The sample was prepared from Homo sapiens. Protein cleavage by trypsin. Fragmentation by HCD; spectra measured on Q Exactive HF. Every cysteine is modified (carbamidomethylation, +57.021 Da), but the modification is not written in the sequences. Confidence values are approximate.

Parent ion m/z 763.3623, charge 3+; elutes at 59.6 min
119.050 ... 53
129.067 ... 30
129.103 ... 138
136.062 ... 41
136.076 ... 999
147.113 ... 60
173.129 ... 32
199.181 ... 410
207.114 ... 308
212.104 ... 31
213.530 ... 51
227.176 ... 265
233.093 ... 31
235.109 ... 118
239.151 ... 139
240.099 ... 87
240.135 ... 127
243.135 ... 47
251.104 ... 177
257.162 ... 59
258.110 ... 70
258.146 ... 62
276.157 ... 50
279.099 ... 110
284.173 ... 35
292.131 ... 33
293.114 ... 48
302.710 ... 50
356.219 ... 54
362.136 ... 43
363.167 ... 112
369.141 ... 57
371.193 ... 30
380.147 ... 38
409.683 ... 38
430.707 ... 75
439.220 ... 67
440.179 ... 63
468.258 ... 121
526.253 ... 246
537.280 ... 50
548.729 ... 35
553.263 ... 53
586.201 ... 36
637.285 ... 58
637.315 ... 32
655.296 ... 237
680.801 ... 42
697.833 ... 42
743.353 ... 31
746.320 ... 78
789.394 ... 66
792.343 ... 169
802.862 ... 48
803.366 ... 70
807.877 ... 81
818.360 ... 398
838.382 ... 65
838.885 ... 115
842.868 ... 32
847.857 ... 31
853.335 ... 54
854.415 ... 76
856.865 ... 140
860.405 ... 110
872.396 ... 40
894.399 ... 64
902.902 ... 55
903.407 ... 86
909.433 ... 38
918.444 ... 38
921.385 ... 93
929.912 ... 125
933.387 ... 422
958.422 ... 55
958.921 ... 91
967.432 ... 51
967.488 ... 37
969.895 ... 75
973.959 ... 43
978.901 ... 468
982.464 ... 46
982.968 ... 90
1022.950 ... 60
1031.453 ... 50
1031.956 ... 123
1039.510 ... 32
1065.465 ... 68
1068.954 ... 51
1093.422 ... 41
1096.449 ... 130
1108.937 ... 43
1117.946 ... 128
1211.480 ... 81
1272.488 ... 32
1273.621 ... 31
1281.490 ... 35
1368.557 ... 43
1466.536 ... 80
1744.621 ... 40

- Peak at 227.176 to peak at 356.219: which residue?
  Subtraction gives 129.043, which matches the residue mass of glutamate (E) (129.043).

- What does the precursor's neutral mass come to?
  2287.065 Da, i.e. (m/z − 1.00728) × 3.

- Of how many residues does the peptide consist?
  The peptide has 19 residues.

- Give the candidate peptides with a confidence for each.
  LLEQEALMEQQDPKS[Phospho]PSHK, secure

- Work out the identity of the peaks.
  y1: 147.113
y2: 284.173
y4: 468.258
y7: 860.405
y7++: 430.707
y11++: 680.801
y12++: 746.320
y13++: 802.862
y14++: 838.382
y15++: 902.902
y17++: 1031.453
b2: 227.176
b3: 356.219
y1-H2O: 129.103
y5-H3PO4: 537.280
y14-H3PO4++: 789.394
y15-NH3++: 894.399
y17-H3PO4++: 982.464
y17-NH3++: 1022.950
b9-H2O: 1039.510
a2: 199.181
y13++ 13C: 803.366
y14++ 13C: 838.885
y15++ 13C: 903.407
y17-H3PO4++ 13C: 982.968

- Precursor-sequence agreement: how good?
  Theory gives m/z 763.3591; the error is then +4.2 ppm.

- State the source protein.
  Formin-like protein 2 (FMNL2, Q96PY5), residues 1002 to 1020.

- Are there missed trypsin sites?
  1 (after K14).